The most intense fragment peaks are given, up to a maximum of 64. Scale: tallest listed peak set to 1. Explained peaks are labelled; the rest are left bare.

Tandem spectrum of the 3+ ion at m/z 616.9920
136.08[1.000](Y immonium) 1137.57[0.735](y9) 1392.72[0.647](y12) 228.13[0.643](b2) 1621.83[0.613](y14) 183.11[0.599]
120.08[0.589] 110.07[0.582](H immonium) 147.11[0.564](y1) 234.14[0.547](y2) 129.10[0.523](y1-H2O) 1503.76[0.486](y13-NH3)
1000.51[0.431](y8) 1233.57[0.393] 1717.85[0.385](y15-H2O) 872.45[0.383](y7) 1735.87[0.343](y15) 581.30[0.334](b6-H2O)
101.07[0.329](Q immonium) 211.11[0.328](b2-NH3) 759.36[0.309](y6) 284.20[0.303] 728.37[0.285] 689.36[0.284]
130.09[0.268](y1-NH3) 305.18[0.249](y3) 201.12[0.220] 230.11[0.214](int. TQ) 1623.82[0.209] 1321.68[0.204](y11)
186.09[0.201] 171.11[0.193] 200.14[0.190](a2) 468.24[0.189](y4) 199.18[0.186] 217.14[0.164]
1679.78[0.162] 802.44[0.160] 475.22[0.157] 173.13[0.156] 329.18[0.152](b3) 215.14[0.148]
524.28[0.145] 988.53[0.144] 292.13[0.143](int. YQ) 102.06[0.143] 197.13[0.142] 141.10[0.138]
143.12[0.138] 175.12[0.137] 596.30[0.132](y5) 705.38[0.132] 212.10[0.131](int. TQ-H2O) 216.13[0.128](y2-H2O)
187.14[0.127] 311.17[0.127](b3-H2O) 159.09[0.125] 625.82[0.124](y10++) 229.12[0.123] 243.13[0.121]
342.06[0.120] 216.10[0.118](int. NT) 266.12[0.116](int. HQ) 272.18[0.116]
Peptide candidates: {"LNTQAALHQLYQYASK": 0.99}
Modifications: none
Calculated monoisotopic mass: 1847.9530 Da
Precursor error: +0.6 ppm
Intensity explained: 65%
Cleavages seen: 15 of 15
Protein: Plexin-B2a isoform X1 (plxnb2a.1, A0AC58J7C8)
Location: 1811-1826

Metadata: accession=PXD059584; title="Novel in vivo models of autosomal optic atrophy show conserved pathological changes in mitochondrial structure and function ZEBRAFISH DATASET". This sample is of Danio rerio origin. Conditions of this sample: material: larval heads. Enzyme: trypsin. Mass spectrometer: Q Exactive. Charge deconvolution was applied to those fragments whose charge was readable.